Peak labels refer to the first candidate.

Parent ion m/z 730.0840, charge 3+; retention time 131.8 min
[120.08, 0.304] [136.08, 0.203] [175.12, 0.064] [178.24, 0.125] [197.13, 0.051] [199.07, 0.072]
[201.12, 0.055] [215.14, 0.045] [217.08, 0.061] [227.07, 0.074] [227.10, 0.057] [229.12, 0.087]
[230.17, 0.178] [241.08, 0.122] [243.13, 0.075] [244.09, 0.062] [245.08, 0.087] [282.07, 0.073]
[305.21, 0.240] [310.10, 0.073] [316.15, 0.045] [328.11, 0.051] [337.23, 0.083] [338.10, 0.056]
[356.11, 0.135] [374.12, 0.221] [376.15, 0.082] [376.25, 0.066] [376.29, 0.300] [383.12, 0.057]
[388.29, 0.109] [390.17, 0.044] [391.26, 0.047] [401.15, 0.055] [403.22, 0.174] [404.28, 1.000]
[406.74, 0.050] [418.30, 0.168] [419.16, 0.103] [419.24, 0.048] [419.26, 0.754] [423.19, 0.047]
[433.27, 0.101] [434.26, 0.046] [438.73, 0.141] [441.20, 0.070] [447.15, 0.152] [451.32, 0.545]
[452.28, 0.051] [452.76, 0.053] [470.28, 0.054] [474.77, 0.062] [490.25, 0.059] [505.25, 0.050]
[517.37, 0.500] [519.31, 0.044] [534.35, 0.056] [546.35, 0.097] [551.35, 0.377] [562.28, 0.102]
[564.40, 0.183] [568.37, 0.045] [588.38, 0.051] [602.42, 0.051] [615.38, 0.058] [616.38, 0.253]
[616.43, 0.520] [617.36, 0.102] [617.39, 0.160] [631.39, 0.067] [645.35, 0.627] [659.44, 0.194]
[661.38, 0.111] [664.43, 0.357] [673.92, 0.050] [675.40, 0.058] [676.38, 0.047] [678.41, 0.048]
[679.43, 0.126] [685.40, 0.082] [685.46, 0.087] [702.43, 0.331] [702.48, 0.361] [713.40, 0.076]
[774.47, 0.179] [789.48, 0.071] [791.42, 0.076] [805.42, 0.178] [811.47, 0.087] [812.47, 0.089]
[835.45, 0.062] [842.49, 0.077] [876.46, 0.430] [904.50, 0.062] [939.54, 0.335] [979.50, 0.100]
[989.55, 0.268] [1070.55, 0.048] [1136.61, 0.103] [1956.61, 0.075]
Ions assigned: 120.08 imm F; 136.08 imm Y; 305.21 cleaved tag; 434.26 b1; 451.32 y1; 470.28 y5 2+; 564.40 y2; 676.38 b3; 679.43 y3; 805.42 b4; 842.49 y4; 876.46 b5; 939.54 y5; 989.55 b6; 1136.61 b7
ID: [TMTpro]-EELEALFLPYDLK[TMTpro]
P(correct): 99%
Modified residues: a TMTpro tag on the N-terminus and a TMTpro tag on K13
Mass error: -1.0 ppm
Matched intensity: 21%
Stretches of unproven order: E2-L3

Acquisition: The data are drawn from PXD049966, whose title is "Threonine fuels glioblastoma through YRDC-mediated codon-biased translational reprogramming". The biological source of the sample is Homo sapiens. Conditions of this sample: strain: GSC456; material: glioblastoma stem cells; health: glioblastoma; fraction: 04. Proteolysis: trypsin. Instrument: Orbitrap Fusion Lumos; fragmentation: HCD.